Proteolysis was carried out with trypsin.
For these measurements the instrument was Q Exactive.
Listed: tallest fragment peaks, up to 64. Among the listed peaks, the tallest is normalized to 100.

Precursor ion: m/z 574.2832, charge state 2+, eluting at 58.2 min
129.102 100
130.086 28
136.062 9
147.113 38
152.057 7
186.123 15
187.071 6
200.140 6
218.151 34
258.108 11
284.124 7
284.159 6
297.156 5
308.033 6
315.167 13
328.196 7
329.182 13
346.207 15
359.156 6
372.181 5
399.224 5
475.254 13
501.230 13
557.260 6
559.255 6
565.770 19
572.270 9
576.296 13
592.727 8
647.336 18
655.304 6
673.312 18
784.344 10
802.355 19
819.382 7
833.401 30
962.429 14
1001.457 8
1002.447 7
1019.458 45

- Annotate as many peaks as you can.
  129.102  y1-H2O
130.086  y1-NH3
147.113  y1
186.123  b2
187.071  int(GE)
200.140  y2-H2O
218.151  y2
258.108  int(EQ)
297.156  b3-H2O
315.167  b3
328.196  y3-H2O
329.182  y3-NH3
346.207  y3
359.156  int(TEQ)
372.181  b4
475.254  y4
501.230  b5
565.770  precursor-NH3^2
572.270  b6
576.296  y5
647.336  y6
655.304  b7-H2O
673.312  b7
784.344  b8-H2O
802.355  b8
833.401  y8
962.429  y9
1001.457  b10
1002.447  y10-NH3
1019.458  y10

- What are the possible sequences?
  KGEGEATEQAK - 0.99